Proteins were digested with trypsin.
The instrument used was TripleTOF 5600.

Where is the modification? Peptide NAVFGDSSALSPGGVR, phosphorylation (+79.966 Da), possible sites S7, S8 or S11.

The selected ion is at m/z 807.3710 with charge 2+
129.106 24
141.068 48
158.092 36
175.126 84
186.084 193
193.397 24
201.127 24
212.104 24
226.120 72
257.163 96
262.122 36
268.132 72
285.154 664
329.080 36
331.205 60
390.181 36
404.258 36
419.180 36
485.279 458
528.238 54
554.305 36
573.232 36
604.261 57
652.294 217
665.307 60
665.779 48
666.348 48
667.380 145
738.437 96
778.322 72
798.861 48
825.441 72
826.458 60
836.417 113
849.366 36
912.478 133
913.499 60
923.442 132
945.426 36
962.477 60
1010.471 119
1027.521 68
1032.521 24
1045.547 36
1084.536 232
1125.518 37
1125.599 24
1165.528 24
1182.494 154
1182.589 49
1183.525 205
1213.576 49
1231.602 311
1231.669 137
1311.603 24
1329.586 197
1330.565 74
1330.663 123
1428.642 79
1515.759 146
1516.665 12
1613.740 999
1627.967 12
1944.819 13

Compatible with y6 at 652.294, b8 at 778.322 and y8 at 836.417: S11. Not compatible: S8. The modification must be on S11, not on S7, to fit y6 at 652.294, y8 at 836.417 and y9 at 923.442. S11 bears the modification, and the peptide is NAVFGDSSALS(+79.97)PGGVR.

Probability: 99%
Peak annotations: 158.092 [a2] | 186.084 [b2] | 212.104 [int PGG] | 257.163 [a3] | 268.132 [b3-17] | 285.154 [b3] | 331.205 [y3] | 485.279 [y5] | 554.305 [y6-98] | 604.261 [b6] | 652.294 [y6] | 665.307 [y13(2+)] | 667.380 [y7-98] | 738.437 [y8-98] | 778.322 [b8] | 798.861 [precursor-17(2+)] | 825.441 [y9-98] | 836.417 [y8] | 849.366 [b9] | 912.478 [y10-98] | 923.442 [y9] | 945.426 [b10-17] | 962.477 [b10] | 1010.471 [y10] | 1027.521 [y11-98] | 1084.536 [y12-98] | 1182.494 [y12] | 1231.602 [y13-98] | 1329.586 [y13] | 1330.663 [y14-98] | 1428.642 [y14]